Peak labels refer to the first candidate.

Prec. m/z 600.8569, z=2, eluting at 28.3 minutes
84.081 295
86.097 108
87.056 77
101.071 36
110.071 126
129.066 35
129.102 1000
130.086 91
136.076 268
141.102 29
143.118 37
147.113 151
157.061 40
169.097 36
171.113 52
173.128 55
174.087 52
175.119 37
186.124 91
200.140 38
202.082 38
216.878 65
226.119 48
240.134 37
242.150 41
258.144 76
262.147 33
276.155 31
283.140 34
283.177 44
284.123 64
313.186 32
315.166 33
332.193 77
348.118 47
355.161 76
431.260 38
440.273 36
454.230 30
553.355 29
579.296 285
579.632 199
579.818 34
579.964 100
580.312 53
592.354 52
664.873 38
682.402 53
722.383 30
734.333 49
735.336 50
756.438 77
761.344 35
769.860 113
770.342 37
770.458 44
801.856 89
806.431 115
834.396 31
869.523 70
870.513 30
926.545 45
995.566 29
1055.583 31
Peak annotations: y1 +K (147.113), y3 +GQ (332.193), y4 +V (431.260), b3 +SIN (315.166), b7 (770.458), b8 +V (869.523), b9 +G (926.545), y1-18 (129.102), y1-17 (130.086), y2-17 (258.144), a2 (173.128), p-17^2+ (592.354), imm K-17 (84.081), imm L/I (86.097), imm N (87.056), imm Q (101.071)
ID: SINRSLVVGQK
Confidence in the match: confident
Modifications: none; Molecular formula: C51H93N17O16; Calculated mass: 1199.6986 Da; Mass error: +0.5 ppm; Intensity explained: 43%; Bonds covered: 5 of 10; Source protein: Protein-glutamine gamma-glutamyltransferase 2 (Tgm2, P21981); Residues: 415-425; Protein's organism: Mus musculus; Residues the ladder does not order: S1-N3, R4-V7

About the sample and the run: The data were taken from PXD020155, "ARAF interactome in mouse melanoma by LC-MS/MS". Species of origin: Mus musculus. Sample details: strain: NRAS-mutated mouse melanoma cells; material: cultured melanoma cells; medium: HAM F-12 with 10% fetal bovine serum; extract: anti-ARAF immunoprecipitation, on-bead tryptic digest. The digesting enzyme was trypsin. Measured on Q Exactive HF-X (HCD).